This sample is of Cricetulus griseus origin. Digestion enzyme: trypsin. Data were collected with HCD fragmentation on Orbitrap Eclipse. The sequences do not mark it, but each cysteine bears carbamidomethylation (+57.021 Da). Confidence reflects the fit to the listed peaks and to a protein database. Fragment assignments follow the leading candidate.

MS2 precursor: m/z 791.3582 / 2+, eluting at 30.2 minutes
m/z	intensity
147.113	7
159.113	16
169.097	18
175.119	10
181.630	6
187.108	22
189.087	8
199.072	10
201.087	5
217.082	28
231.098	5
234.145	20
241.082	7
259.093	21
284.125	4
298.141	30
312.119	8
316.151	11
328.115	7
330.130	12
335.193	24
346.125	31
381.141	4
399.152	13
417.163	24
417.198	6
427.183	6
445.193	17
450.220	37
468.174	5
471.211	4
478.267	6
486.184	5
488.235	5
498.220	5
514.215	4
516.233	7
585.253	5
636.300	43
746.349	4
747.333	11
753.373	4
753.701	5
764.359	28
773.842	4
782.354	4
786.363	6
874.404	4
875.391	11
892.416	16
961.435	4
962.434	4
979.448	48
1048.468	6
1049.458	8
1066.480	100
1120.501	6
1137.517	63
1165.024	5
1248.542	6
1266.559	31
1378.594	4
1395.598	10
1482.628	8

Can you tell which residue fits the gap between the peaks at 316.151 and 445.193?
Taking the difference yields 129.042, in agreement with glutamate (E), residue mass 129.043.

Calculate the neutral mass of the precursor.
The neutral mass is 1580.702 Da, from (m/z − 1.00728) × 2.

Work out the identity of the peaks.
{"y1 +K": 147.11, "y2 +S": 234.15, "y3 +T": 335.19, "y4 +D": 450.22, "y5 +W": 636.30, "y6 +Q": 764.36, "y7 +Q": 892.42, "y8 +S": 979.45, "y9 +S": 1066.48, "y10 +A": 1137.52, "y11 +E": 1266.56, "y12 +E": 1395.60, "y13 +S": 1482.63, "b2 +VS": 187.11, "b3 +E": 316.15, "b4 +E": 445.19, "b5 +A": 516.23, "y6-H2O": 746.35, "y6-NH3": 747.33, "y7-H2O": 874.40, "y7-NH3": 875.39, "y8-H2O": 961.44, "y9-H2O": 1048.47, "y9-NH3": 1049.46, "y10-NH3": 1120.50, "y11-H2O": 1248.54, "b2-H2O": 169.10, "b3-H2O": 298.14, "b4-H2O": 427.18, "b5-H2O": 498.22, "b6-H2O": 585.25, "a2": 159.11, "a4": 417.20, "a5": 488.24, "parent-H2O²⁺": 782.35, "TS internal": 189.09, "SE-H2O internal": 199.07, "EA internal": 201.09, "SE internal": 217.08, "EE-CO internal": 231.10, "EE-H2O internal": 241.08, "EE internal": 259.09, "EEA-H2O internal": 312.12, "SEE-H2O internal": 328.12, "EEA internal": 330.13, "SEE internal": 346.13, "SEEA internal": 417.16, "y8-H2O iso1": 962.43}

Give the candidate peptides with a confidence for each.
VSEEASSQQWDTSK
Posterior probability: 0.99
Could also be: n/a

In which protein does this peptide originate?
Spectrin beta chain (Sptbn1, A0A8C2QCP7), residues 2109 to 2122; the same sequence is also encoded elsewhere (other genes: 1).

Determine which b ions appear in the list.
b2, b3, b4 and b5.

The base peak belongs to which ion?
What appears at m/z 1066.480 is y9, namely the last 9 residues (SSQQWDTSK), charge 1+.